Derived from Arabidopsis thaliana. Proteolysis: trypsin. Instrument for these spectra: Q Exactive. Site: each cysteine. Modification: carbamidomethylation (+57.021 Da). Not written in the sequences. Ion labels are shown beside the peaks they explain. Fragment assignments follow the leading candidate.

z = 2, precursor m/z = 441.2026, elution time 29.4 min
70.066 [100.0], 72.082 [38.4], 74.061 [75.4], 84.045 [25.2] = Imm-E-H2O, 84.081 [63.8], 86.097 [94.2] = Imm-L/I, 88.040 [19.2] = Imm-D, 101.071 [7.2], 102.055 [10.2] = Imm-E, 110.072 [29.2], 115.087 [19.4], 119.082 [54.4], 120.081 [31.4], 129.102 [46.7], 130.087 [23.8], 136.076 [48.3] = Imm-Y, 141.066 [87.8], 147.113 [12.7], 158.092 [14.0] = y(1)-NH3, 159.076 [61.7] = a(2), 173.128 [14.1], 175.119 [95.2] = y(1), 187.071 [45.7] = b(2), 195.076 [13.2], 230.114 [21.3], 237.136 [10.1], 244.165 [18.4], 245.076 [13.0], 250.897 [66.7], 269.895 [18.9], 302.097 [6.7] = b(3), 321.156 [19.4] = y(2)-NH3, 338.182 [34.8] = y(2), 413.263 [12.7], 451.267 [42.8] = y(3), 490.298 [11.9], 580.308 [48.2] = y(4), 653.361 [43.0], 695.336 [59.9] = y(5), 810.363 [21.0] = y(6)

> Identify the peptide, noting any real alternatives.
ADDELYR (99%)

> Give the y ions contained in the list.
y1, y2, y3, y4, y5 and y6.

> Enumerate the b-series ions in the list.
b2 and b3.

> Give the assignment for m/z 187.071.
Ion b(2) is the peak at m/z 187.071: the first 2 residues (AD), charge 1+.